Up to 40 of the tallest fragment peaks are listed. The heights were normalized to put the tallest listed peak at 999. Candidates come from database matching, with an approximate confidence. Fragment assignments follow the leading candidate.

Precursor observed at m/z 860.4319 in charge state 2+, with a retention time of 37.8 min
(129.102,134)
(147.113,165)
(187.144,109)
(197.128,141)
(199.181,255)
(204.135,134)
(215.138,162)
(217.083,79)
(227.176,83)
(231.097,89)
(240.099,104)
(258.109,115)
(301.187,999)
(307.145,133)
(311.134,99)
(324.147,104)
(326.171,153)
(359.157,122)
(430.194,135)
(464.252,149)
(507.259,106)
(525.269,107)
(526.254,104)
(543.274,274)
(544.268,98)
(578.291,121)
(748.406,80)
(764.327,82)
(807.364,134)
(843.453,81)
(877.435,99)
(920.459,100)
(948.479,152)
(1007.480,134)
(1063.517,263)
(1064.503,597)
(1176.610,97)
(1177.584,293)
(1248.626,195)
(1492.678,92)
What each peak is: 129.102 = y1-H2O, 147.113 = y1, 187.144 = a2, 197.128 = b2-H2O, 204.135 = y2, 215.138 = b2, 231.097 = int. TE, 240.099 = int. EQ-H2O, 258.109 = int. EQ, 301.187 = y3, 326.171 = b3-H2O, 359.157 = int. TEQ, 430.194 = int. TEQA, 464.252 = y4, 525.269 = b5-H2O, 526.254 = b5-NH3, 543.274 = b5, 578.291 = y5, 807.364 = y7, 1007.480 = y9, 1064.503 = y10, 1177.584 = y11, 1248.626 = y12
Candidate peptides:
1. LTEQALGSLNN[+0.9840]NYPGK	moderate
2. LTEQALGSLN[+0.9840]NNYPGK	very weak
3. LTEQALGSLNNN[+0.9840]YPGK	very weak
Positional isomers that this scan does not fully resolve.
Taxon: Psylliodes chrysocephalus

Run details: Organism(s): Psylliodes chrysocephalus. The proteins underwent trypsin digestion. Run on Q Exactive, fragmented with HCD.